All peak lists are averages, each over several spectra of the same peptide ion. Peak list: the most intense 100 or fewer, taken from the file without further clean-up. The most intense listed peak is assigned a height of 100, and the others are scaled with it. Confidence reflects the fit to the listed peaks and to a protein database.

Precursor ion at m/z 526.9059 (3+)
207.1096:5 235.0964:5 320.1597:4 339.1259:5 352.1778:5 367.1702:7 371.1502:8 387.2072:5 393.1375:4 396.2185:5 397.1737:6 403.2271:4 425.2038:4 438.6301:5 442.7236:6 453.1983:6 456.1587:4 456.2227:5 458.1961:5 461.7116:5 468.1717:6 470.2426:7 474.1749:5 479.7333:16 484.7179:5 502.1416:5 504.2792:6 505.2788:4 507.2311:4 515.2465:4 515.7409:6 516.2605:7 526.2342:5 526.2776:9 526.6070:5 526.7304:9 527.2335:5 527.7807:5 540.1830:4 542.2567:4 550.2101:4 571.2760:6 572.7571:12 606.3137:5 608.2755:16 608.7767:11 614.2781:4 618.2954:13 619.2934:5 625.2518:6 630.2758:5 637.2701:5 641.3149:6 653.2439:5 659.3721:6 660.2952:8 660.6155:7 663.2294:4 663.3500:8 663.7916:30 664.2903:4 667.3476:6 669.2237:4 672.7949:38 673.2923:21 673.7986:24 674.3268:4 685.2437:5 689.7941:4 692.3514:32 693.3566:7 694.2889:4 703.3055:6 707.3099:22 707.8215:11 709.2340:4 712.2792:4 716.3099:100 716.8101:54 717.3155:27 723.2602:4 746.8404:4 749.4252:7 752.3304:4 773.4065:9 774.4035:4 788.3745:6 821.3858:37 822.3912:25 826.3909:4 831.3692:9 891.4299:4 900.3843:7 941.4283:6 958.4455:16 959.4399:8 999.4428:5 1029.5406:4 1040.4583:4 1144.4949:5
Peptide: FSEADAHESTTLDR
Est. probability: 99%
Alternatives: none in contention
Modifications: none
Theoretical neutral mass: 1577.6958 Da
Intensity explained: 59%
Bonds covered: 10 of 13
Order not shown by the fragments: S9-T10, L12-R14
Annotated peaks:
207.1096  a2
403.2271  y3
479.7333  y8^2+
504.2792  y4
505.2788  y4 isotope
515.2465  y9^2+
515.7409  y9^2+ isotope
550.2101  b5
572.7571  y10^2+
608.2755  y11^2+
608.7767  y11^2+ isotope
663.7916  y12-H2O^2+
664.2903  y12-H2O^2+ isotope
672.7949  y12^2+
673.2923  y12^2+ isotope
673.7986  y12^2+ 2nd isotope
674.3268  y6-H2O
692.3514  y6
693.3566  y6 isotope
707.3099  y13-H2O^2+
707.8215  y13-H2O^2+ isotope
716.3099  y13^2+
716.8101  y13^2+ isotope
717.3155  y13^2+ 2nd isotope
821.3858  y7
822.3912  y7 isotope
941.4283  y8-NH3
958.4455  y8
959.4399  y8 isotope
1144.4949  y10

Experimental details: Sample origin: Zea mays. The peptide ions were fragmented by CID.